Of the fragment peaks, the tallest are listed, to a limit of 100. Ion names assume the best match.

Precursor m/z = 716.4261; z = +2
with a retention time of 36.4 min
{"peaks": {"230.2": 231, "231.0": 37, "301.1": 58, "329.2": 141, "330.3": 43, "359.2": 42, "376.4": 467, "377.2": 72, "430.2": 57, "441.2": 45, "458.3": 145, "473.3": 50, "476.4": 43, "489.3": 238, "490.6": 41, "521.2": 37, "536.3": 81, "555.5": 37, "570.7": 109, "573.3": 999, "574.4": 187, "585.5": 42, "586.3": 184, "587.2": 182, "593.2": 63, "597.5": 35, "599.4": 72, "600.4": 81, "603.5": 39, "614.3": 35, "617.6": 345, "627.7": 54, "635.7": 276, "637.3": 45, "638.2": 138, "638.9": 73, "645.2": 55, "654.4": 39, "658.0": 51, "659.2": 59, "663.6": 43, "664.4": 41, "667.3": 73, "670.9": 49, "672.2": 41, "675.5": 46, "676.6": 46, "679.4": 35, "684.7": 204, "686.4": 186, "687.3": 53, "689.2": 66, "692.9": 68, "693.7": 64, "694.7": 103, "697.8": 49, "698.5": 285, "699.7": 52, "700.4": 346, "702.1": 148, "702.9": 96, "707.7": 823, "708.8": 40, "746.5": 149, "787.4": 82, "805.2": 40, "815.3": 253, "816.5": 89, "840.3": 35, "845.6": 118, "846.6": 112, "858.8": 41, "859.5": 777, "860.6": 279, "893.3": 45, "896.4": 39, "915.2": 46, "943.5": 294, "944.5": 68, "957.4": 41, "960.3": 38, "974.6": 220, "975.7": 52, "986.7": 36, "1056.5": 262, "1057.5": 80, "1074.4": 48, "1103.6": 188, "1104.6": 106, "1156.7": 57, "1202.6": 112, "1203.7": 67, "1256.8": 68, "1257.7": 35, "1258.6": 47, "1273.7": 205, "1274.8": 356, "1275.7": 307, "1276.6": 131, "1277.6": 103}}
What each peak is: 376.4 y1; 489.3 y2; 617.6 y3; 746.5 y4; 859.5 y5; 974.6 y6; 1103.6 y7; 329.2 b1; 458.3 b2; 573.3 b3; 686.4 b4; 815.3 b5; 943.5 b6; 1056.5 b7; 600.4 y3-NH3; 787.4 a5; 707.7 parent-H2O^2+; 377.2 y1 M+1; 574.4 b3 M+1; 687.3 b4 M+1; 816.5 b5 M+1; 860.6 y5 M+1; 944.5 b6 M+1; 975.7 y6 M+1; 1057.5 b7 M+1; 1104.6 y7 M+1
Proposed sequence: [+229.1629]-VEDLEQLK[+229.1629], 99%
Formula: C58[13C]8H112N12[15N]2O20
Intensity explained: 51%
Bonds covered: 7 of 7
Organism: Homo sapiens
Measured neutral mass: 1430.838 Da

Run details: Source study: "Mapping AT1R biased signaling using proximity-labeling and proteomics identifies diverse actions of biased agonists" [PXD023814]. Sample species: Homo sapiens. Experimental condition: material: cells (streptavidin-enriched proximity-labeled proteins); genotype: doxycycline-inducible AT1R-APEX overexpression; extract: biotin-streptavidin enrichment; method: TMT multiplexed labeling, Orbitrap. Digestion: trypsin. Fragmentation by CID. Fragment m/z values are accurate only to about 0.5.